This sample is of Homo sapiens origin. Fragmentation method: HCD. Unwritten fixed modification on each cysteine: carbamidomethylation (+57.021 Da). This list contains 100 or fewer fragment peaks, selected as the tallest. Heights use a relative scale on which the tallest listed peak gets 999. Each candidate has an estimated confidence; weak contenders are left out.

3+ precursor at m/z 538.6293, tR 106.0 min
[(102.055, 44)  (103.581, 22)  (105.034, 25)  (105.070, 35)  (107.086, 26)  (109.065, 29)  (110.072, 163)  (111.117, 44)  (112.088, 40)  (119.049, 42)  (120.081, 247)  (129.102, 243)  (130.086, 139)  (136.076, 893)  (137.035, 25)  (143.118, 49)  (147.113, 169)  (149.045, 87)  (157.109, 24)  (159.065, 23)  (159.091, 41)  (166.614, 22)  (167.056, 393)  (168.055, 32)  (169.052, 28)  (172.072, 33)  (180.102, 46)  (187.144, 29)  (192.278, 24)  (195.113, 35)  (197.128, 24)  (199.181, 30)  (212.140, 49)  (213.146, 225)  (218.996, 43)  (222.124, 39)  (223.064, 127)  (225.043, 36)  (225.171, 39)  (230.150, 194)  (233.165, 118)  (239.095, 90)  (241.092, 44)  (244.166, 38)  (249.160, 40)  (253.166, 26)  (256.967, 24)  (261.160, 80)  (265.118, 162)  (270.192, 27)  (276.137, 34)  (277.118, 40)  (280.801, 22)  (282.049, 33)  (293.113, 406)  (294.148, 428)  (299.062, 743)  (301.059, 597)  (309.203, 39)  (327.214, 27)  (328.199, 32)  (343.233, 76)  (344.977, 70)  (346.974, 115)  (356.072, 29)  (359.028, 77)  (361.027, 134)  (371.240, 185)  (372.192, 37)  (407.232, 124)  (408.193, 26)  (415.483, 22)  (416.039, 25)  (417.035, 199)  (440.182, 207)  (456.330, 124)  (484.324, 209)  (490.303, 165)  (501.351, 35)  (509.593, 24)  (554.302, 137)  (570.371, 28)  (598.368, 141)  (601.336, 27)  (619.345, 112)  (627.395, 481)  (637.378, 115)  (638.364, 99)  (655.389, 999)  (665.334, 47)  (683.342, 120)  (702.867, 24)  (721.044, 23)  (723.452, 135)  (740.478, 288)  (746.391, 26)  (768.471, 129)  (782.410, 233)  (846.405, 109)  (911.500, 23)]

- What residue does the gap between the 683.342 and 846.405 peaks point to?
  The separation is 163.063, consistent with tyrosine (Y) at residue mass 163.063.

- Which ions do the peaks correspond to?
  147.113,y1
294.148,y2
407.232,y3
554.302,y4
683.342,y5
846.405,y6
270.192,b2
371.240,b3
484.324,b4
598.368,b5
655.389,b6
328.199,b6^2+
768.471,b7
129.102,y1-18
130.086,y1-17
230.150,y2-64
276.137,y2-18
277.118,y2-17
343.233,y3-64
490.303,y4-64
619.345,y5-64
665.334,y5-18
782.410,y6-64
253.166,b2-17
637.378,b6-18
638.364,b6-17
456.330,a4
570.371,a5
627.395,a6
740.478,a7
408.193,int. FIM(ox)
440.182,int. YEF
102.055,imm. E
112.088,imm. R-17
120.081,imm. F
136.076,imm. Y

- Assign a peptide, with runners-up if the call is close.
  RLTLNGIYEFIM(ox)K - 99%

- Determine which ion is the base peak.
  For m/z 655.389, the assignment is b6: the first 6 residues (RLTLNG), charge 1+.